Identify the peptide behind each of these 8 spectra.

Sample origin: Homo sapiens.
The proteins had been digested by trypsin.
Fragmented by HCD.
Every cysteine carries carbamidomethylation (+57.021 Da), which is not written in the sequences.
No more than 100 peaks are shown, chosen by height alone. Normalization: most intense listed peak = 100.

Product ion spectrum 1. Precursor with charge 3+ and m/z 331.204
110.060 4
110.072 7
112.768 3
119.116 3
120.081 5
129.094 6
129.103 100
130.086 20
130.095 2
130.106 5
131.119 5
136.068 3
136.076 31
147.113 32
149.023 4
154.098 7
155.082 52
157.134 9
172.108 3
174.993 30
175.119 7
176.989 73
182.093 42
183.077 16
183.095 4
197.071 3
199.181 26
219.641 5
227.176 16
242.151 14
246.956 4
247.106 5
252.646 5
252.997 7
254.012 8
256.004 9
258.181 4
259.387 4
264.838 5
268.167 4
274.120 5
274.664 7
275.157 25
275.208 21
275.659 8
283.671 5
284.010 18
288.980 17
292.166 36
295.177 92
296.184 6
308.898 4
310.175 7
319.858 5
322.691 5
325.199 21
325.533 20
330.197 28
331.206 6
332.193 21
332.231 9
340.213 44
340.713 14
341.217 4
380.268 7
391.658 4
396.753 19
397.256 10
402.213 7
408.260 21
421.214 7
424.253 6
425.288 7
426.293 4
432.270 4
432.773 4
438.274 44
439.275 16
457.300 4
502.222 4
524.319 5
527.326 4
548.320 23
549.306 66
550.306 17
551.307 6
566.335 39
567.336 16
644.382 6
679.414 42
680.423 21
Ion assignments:
  129.103 y1-H2O
  130.086 y1-NH3
  130.106 y1-H2O iso1
  136.076 Y immonium
  147.113 y1
  172.108 a2
  182.093 b2-H2O
  183.077 b2-NH3
  183.095 b2-H2O iso1
  199.181 LL-CO internal
  219.641 y3++
  227.176 LL internal
  242.151 LQ internal
  258.181 y2-NH3
  264.838 y6+++
  275.157 y4-NH3++
  275.208 y2
  275.659 y4-NH3++ iso1
  283.671 y4++
  292.166 YK internal
  295.177 b3-H2O
  296.184 b3-H2O iso1
  325.199 precursor-H2O+++
  325.533 precursor-H2O+++ iso1
  331.206 precursor+++
  340.213 y5++
  340.713 y5++ iso1
  341.217 y5++ iso2
  396.753 y6++
  397.256 y6++ iso1
  408.260 b4-H2O
  432.270 y7++
  432.773 y7++ iso1
  438.274 y3
  439.275 y3 iso1
  548.320 y4-H2O
  549.306 y4-NH3
  550.306 y4-NH3 iso1
  551.307 y4-NH3 iso2
  566.335 y4
  567.336 y4 iso1
  679.414 y5
  680.423 y5 iso1
Top candidate: QALLQYKK
How sure: 99%
Modified residues: none

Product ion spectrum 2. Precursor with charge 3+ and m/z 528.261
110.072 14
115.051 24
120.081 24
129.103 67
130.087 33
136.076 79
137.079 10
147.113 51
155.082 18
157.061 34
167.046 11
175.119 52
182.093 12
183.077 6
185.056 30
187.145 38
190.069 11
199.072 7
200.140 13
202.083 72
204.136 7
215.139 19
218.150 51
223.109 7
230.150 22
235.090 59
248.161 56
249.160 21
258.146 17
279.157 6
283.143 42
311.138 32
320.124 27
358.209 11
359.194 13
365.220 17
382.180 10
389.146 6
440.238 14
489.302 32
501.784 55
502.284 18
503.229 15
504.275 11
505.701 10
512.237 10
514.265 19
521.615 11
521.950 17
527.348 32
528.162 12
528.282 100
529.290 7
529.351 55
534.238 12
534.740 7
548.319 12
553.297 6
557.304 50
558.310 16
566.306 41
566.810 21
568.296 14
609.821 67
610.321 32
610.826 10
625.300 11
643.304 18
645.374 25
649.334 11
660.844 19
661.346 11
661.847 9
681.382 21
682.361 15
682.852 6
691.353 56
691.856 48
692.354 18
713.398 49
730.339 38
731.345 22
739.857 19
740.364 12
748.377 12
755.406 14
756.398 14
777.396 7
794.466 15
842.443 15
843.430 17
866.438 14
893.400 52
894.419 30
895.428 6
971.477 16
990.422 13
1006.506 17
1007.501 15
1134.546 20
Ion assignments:
  129.103 y1-H2O
  130.087 y1-NH3
  136.076 Y immonium
  137.079 Y immonium iso1
  147.113 y1
  185.056 b2-NH3
  202.083 b2
  230.150 y2-H2O
  248.161 y2
  358.209 y3-H2O
  359.194 y3-NH3
  489.302 y4
  501.784 y8++
  502.284 y8++ iso1
  514.265 LRED internal
  528.282 ELRE internal
  529.290 ELRE internal iso1
  557.304 y9-H2O++
  566.306 y9++
  566.810 y9++ iso1
  609.821 y10++
  610.321 y10++ iso1
  610.826 y10++ iso2
  691.353 y11++
  691.856 y11++ iso1
  692.354 y11++ iso2
  739.857 y12-NH3++
  740.364 y12-NH3++ iso1
  748.377 y12++
Top candidate: SNYSELREDIQTK
How sure: 99%
Modified residues: none

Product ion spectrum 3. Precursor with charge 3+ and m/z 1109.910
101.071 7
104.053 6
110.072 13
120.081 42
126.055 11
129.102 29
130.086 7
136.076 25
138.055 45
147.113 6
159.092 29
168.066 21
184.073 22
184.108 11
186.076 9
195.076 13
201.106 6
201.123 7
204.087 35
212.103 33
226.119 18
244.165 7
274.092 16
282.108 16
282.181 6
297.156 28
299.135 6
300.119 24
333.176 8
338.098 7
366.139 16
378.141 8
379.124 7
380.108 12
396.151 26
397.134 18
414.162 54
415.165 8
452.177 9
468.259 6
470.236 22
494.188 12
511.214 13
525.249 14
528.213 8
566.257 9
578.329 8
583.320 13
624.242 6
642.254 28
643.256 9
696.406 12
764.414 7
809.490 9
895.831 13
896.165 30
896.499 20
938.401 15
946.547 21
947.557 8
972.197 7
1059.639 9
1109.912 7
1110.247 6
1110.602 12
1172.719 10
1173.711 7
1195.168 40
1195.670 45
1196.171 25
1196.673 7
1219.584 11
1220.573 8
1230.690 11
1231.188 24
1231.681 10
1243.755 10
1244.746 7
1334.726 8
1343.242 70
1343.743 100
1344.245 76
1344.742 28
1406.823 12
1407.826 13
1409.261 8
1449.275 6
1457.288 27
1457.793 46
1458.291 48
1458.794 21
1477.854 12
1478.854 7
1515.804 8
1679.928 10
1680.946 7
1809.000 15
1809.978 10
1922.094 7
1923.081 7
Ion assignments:
  101.071 Q immonium
  104.053 M immonium
  110.072 H immonium
  129.102 y1-H2O
  130.086 y1-NH3
  136.076 Y immonium
  147.113 y1
  159.092 W immonium
  184.108 a2
  195.076 b2-NH3
  212.103 b2
  226.119 PQ internal
  282.108 b3-NH3
  282.181 PAL internal
  297.156 PQA internal
  299.135 b3
  300.119 PSD internal
  333.176 y3
  396.151 b4-H2O
  397.134 b4-NH3
  414.162 b4
  415.165 b4 iso1
  468.259 PALW internal
  470.236 y4
  494.188 b5-NH3
  511.214 b5
  525.249 PMPQA internal
  528.213 PSDPM internal
  578.329 PQAPAL internal
  583.320 y5
  624.242 b6-H2O
  642.254 b6
  643.256 b6 iso1
  696.406 y6
  809.490 y7
  938.401 b9
  946.547 y8
  947.557 y8 iso1
  1059.639 y9
  1172.719 y10
  1195.168 y21++
  1195.670 y21++ iso1
  1196.171 y21++ iso2
  1196.673 y21++ iso3
  1219.584 b12
  1230.690 y22++
  1231.188 y22++ iso1
  1231.681 y22++ iso2
  1243.755 y11
  1334.726 y24-NH3++
  1343.242 y24++
  1343.743 y24++ iso1
  1344.245 y24++ iso2
  1344.742 y24++ iso3
  1406.823 y12
  1407.826 y12 iso1
  1457.288 y26++
  1457.793 y26++ iso1
  1458.291 y26++ iso2
  1458.794 y26++ iso3
  1477.854 y13
  1478.854 y13 iso1
  1679.928 y15
  1680.946 y15 iso1
  1809.000 y16
  1922.094 y17
Top candidate: NPSDPMPQAPALWIETTAYALLHLLLHEGK via the M+1 peak
How sure: 90%
Modified residues: none

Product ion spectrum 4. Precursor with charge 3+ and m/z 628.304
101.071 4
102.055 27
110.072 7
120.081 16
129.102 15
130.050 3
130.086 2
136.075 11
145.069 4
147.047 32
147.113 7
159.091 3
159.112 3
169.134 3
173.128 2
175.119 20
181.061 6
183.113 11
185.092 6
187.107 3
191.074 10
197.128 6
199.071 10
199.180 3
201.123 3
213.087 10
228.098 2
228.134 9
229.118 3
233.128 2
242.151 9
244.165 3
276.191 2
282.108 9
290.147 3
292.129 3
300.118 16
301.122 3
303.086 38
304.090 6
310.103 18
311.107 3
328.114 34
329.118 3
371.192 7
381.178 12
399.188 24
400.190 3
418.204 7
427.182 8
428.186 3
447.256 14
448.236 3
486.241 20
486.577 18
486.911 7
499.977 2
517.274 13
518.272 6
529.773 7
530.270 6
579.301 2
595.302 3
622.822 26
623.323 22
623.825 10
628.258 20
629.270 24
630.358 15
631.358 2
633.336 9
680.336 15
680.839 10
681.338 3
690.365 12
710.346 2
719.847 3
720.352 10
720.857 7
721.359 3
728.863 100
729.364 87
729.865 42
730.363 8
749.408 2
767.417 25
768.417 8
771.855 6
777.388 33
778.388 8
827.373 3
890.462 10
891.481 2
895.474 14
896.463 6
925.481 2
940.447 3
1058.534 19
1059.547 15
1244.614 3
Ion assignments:
  101.071 Q immonium
  102.055 E immonium
  110.072 H immonium
  136.075 Y immonium
  159.112 SV-CO internal
  169.134 VP-CO internal
  175.119 y1
  181.061 b2-H2O
  185.092 PD-CO internal
  187.107 SV internal
  197.128 VP internal
  199.071 b2
  201.123 EV-CO internal
  213.087 PD internal
  228.134 VQ internal
  229.118 EV internal
  290.147 y2
  292.129 YQ internal
  300.118 a3
  301.122 a3 iso1
  310.103 b3-H2O
  311.107 b3-H2O iso1
  328.114 b3
  329.118 b3 iso1
  399.188 a4
  400.190 y3-H2O
  418.204 y3
  427.182 b4
  428.186 b4 iso1
  517.274 y4
  529.773 y8++
  530.270 y8++ iso1
  579.301 y9++
  622.822 y10++
  623.323 y10++ iso1
  623.825 y10++ iso2
  630.358 y5
  631.358 y5 iso1
  680.336 y11++
  680.839 y11++ iso1
  681.338 y11++ iso2
  720.352 y12-NH3++
  720.857 y12-NH3++ iso1
  721.359 y12-NH3++ iso2
  728.863 y12++
  729.364 y12++ iso1
  729.865 y12++ iso2
  730.363 y12++ iso3
  749.408 y6-H2O
  767.417 y6
  768.417 y6 iso1
  895.474 y7
  1058.534 y8
Top candidate: (pyro)-QSEVPDSVYQHLVQDR
How sure: 99%
Modified residues: cyclisation to pyroglutamate on the N-terminus

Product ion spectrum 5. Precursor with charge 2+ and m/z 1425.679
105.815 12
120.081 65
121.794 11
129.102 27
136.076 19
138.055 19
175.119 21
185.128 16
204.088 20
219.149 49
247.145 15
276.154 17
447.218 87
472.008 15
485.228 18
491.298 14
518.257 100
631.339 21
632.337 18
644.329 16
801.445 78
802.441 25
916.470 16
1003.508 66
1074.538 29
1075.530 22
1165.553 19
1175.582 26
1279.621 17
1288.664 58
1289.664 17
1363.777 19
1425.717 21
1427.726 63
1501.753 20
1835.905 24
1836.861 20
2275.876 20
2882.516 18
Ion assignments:
  120.081 F immonium
  129.102 y1-H2O
  136.076 Y immonium
  185.128 LA internal
  276.154 y2
  447.218 y4
  518.257 y5
  631.339 y6
  801.445 y8
  916.470 y9
  1003.508 y10
  1074.538 y11
  1175.582 y12
  1288.664 y13
  1289.664 y13 iso1
  1427.726 y15-NH3
  1835.905 y20
Top candidate: (ac)-FVSSSSSGAYGGGYGGVLTASDGLLAGNEK
How sure: 90%
Modified residues: acetylation on the N-terminus

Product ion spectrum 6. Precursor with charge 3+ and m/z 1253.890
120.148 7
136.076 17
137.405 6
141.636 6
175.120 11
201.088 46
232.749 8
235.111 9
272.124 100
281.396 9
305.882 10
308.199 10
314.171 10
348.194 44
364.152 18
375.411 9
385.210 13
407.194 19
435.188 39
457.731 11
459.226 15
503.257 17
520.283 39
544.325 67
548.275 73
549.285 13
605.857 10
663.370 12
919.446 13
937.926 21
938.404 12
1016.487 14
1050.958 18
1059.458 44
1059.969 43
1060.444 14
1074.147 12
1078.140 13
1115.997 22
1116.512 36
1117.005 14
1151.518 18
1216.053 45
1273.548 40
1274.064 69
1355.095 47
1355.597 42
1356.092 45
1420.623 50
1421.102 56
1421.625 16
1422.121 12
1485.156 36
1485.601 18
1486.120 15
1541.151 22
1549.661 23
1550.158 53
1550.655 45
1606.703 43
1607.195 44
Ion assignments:
  136.076 Y immonium
  175.120 y1
  201.088 b2
  235.111 AY internal
  272.124 b3
  314.171 EAI internal
  348.194 AYL internal
  364.152 EAY internal
  407.194 a4
  435.188 b4
  520.283 a5
  544.325 y4
  548.275 b5
  919.446 b8
  937.926 y15++
  1016.487 y8
  1050.958 y17-NH3++
  1059.458 y17++
  1059.969 y17++ iso1
  1115.997 y18++
  1151.518 y19++
  1216.053 y20++
  1273.548 y21++
  1355.095 y22++
  1355.597 y22++ iso1
  1356.092 y22++ iso2
  1420.623 y23++
  1485.156 y24++
  1541.151 y25-NH3++
  1549.661 y25++
  1550.158 y25++ iso1
  1550.655 y25++ iso2
Top candidate: AEAYLIEEMYDEAIQDYETAQEHNENDQQIR via the M+1 peak
How sure: 90%
Modified residues: none

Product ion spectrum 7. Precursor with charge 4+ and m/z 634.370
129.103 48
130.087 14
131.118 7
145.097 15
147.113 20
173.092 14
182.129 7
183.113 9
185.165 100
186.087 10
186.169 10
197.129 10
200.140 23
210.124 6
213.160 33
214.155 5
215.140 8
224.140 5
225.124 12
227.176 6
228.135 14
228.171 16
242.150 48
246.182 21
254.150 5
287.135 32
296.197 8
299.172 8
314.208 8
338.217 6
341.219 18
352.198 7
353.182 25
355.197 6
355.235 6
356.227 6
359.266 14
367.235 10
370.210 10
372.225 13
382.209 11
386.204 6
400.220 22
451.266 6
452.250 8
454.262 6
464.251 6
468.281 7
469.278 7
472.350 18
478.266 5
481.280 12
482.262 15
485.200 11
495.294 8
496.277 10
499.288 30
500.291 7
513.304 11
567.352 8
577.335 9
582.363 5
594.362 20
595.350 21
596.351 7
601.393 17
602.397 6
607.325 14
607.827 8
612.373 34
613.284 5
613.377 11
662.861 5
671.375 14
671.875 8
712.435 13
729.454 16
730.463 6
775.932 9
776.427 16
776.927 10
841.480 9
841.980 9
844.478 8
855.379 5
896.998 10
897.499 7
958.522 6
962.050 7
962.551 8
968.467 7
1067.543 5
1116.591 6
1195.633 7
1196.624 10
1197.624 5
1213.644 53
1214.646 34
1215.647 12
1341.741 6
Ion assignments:
  129.103 y1-H2O
  130.087 y1-NH3
  145.097 TA-CO internal
  147.113 y1
  173.092 TA internal
  185.165 a2
  186.087 AN internal
  186.169 a2 iso1
  197.129 IT-H2O internal
  200.140 NI-CO internal
  213.160 b2
  214.155 LQ-CO internal
  215.140 IT internal
  227.176 IL internal
  228.135 NI internal
  228.171 y2-H2O
  242.150 LQ internal
  246.182 y2
  287.135 TAN internal
  296.197 b3-H2O
  299.172 ANI internal
  314.208 b3
  341.219 NIL internal
  355.235 ILQ internal
  356.227 y6-H2O++
  359.266 y3
  367.235 b4-H2O
  370.210 QLQ internal
  400.220 ITAN internal
  469.278 NILQ internal
  472.350 y4
  481.280 b5-H2O
  482.262 b5-NH3
  485.200 PSAND internal
  499.288 b5
  500.291 b5 iso1
  594.362 b6-H2O
  595.350 b6-NH3
  596.351 b6-NH3 iso1
  601.393 y5
  602.397 y5 iso1
  607.325 y11++
  607.827 y11++ iso1
  612.373 b6
  613.377 b6 iso1
  662.861 y12-NH3++
  671.375 y12++
  671.875 y12++ iso1
  729.454 y6
  730.463 y6 iso1
  775.932 y14-H2O++
  776.427 y14-NH3++
  776.927 y14-NH3++ iso1
  841.480 y15++
  841.980 y15++ iso1
  844.478 y7
  896.998 y16-NH3++
  897.499 y16-NH3++ iso1
  958.522 y8
  962.050 y17++
  962.551 y17++ iso1
  1116.591 y10
  1195.633 y11-H2O
  1196.624 y11-NH3
  1197.624 y11-NH3 iso1
  1213.644 y11
  1214.646 y11 iso1
  1215.647 y11 iso2
  1341.741 y12
Top candidate: VITANILQLQVKPSANDQELLVK
How sure: 99%
Modified residues: none

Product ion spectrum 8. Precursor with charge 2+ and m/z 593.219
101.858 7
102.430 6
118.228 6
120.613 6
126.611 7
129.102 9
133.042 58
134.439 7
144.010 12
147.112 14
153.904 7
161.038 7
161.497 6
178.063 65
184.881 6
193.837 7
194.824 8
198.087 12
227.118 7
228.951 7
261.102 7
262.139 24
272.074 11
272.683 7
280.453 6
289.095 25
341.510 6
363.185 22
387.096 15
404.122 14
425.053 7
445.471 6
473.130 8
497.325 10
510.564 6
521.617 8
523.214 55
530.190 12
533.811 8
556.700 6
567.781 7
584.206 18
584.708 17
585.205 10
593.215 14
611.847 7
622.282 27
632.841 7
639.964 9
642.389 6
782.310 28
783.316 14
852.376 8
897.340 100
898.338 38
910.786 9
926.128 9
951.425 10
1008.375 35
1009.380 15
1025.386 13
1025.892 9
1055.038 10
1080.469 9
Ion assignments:
  129.102 y1-H2O
  133.042 a1
  147.112 y1
  261.102 a2
  262.139 y2
  289.095 b2
  363.185 y3
  387.096 b3-NH3
  404.122 b3
  523.214 y4
  584.206 precursor-H2O++
  584.708 precursor-H2O++ iso1
  585.205 precursor-H2O++ iso2
  593.215 precursor++
  622.282 y5
  782.310 y6
  783.316 y6 iso1
  897.340 y7
  898.338 y7 iso1
  1008.375 y8-NH3
  1009.380 y8-NH3 iso1
  1025.386 y8
Top candidate: CQDCVCTDK
How sure: 99%
Modified residues: only the fixed ones